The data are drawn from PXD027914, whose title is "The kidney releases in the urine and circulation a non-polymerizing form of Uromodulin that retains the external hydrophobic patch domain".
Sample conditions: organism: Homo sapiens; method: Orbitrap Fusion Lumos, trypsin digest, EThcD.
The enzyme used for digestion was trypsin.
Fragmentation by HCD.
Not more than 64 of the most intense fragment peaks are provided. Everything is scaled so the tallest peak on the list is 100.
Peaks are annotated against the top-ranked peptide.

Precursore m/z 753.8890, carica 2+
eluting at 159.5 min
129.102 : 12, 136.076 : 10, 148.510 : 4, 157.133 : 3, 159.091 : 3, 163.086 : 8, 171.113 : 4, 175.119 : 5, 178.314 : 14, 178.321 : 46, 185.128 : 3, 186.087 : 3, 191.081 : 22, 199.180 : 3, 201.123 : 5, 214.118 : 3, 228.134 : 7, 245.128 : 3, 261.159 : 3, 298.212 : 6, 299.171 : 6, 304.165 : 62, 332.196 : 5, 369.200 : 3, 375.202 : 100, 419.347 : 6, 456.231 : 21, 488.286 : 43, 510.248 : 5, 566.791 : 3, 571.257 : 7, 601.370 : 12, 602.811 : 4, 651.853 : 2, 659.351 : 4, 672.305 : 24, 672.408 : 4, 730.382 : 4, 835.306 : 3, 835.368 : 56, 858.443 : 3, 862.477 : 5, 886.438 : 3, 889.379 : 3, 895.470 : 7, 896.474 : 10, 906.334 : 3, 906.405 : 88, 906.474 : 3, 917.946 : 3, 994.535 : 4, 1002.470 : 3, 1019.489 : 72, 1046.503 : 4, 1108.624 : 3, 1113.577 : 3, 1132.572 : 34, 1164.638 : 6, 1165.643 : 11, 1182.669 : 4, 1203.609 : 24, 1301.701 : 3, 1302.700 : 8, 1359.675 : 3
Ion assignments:
m/z 175.12: y1 +R
m/z 369.20: y3 +HG
m/z 456.23: y4 +S
m/z 571.26: y5 +D
m/z 672.31: y6 +T
m/z 835.37: y7 +Y
m/z 906.41: y8 +A
m/z 1019.49: y9 +L
m/z 510.25: y9^2
m/z 1132.57: y10 +L
m/z 566.79: y10^2
m/z 1203.61: y11 +A
m/z 191.08: b1 +[Carbamyl]-F
m/z 304.17: b2 +L
m/z 375.20: b3 +A
m/z 488.29: b4 +L
m/z 601.37: b5 +L
m/z 672.41: b6 +A
m/z 889.38: y8-NH3
m/z 1002.47: y9-NH3
m/z 163.09: a1
m/z 157.13: LA-CO internal
m/z 185.13: LA internal
m/z 298.21: LAL internal
m/z 136.08: imm Y
ID: [Carbamyl]-FLALLAYTDSHGR (confidence 90%)
Calculated monoisotopic mass: 1505.7627 Da | Mass error: +0.5 ppm | Bond coverage: 11 of 12 | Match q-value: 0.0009 | Order not fixed by the main ion series: H11-G12